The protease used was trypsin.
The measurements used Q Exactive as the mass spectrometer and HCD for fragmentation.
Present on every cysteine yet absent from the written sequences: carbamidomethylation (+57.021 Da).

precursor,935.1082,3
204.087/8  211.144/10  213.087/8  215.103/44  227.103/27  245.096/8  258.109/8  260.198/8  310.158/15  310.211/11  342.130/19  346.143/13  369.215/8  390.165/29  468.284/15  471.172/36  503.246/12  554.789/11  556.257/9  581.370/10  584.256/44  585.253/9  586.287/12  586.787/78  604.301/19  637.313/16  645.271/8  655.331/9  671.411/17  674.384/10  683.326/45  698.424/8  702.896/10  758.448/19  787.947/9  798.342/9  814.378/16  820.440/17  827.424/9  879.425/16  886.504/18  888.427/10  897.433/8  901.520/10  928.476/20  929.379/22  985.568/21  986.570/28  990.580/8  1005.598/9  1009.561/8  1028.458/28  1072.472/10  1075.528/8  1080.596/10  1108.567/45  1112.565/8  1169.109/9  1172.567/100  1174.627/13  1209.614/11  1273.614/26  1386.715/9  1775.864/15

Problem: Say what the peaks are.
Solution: 215.103 -> b2, 260.198 -> y2, 310.211 -> int(IVP), 342.130 -> int(PDE), 346.143 -> b3, 390.165 -> int(PEY), 471.172 -> int(PDEE), 554.789 -> y9-CH4SO^2+, 584.256 -> int(PDEEI), 586.787 -> y9^2+, 604.301 -> int(PEYLT), 637.313 -> y10^2+, 683.326 -> int(PDEEIV), 827.424 -> y6, 879.425 -> y14-H2O^2+, 888.427 -> y14^2+, 928.476 -> y7, 929.379 -> b8, 1028.458 -> b9, 1075.528 -> y8, 1108.567 -> y9-CH4SO, 1172.567 -> y9, 1209.614 -> y10-CH4SO, 1273.614 -> y10, 1386.715 -> y11, 1775.864 -> y14

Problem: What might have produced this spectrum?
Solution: DVMPDEEIVPEYLTPM(+15.99)TFQEYLK, very strong

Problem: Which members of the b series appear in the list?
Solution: b2, b3, b8 and b9.

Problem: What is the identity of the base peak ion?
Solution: m/z 1172.567 represents y9, namely the last 9 residues (PMTFQEYLK), charge 1+.

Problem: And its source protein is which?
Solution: Uncharacterized protein (PSYICH_LOCUS1754, A0A9P0CJC7), residues 200 to 222.